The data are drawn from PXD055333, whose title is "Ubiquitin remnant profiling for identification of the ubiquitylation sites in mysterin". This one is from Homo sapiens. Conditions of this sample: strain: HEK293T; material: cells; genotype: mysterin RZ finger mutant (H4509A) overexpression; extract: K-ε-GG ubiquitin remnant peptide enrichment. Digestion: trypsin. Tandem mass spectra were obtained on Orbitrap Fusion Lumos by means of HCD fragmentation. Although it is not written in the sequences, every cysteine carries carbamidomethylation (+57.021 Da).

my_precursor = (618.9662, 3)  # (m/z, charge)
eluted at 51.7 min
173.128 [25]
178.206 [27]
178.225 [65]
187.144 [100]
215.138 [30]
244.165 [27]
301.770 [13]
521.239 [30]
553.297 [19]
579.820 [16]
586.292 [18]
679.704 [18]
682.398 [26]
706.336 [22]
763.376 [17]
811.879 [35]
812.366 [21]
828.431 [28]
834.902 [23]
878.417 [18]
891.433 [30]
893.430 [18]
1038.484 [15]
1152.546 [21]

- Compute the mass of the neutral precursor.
  1853.877 Da, from (m/z − 1.00728) × 3.

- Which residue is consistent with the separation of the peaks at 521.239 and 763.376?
  The two peaks differ by 242.137; this matches lysine (K) with a diglycine remnant of ubiquitin, residue mass 242.138.

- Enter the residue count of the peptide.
  14 residues long.

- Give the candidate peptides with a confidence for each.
  TLQTMQNFQK[GG]ENMK
ID confidence: 0.99
Also possible: none found

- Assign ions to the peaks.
    187.144 a2
  215.138 b2
  521.239 y4
  763.376 y5
  811.879 y12-18^2+
  812.366 y12-17^2+
  891.433 y6
  1152.546 y8